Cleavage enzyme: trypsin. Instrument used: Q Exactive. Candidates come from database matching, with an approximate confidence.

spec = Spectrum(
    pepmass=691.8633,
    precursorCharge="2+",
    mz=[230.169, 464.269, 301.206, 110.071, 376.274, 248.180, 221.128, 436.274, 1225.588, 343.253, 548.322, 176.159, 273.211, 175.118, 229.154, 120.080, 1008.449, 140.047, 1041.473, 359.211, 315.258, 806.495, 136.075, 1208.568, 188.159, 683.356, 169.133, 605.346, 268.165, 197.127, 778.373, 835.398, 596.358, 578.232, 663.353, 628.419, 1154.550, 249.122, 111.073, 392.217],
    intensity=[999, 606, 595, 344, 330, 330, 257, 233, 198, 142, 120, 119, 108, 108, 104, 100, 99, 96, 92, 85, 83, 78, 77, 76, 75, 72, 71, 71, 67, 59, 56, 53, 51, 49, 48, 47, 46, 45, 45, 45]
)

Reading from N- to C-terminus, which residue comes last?
K (lysine).

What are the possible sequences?
(+229.16)-IFDDDGN(+0.98)K(+229.16)
Assignment confidence: 95%

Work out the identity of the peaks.
230.169 -> whole tag, 376.274 -> y1+, 343.253 -> b1+, 548.322 -> y3+, 120.080 -> immonium F, 315.258 -> a1+, 605.346 -> b3+, 778.373 -> y5+, 835.398 -> b5+, 663.353 -> y4+

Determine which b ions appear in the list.
b1, b3 and b5.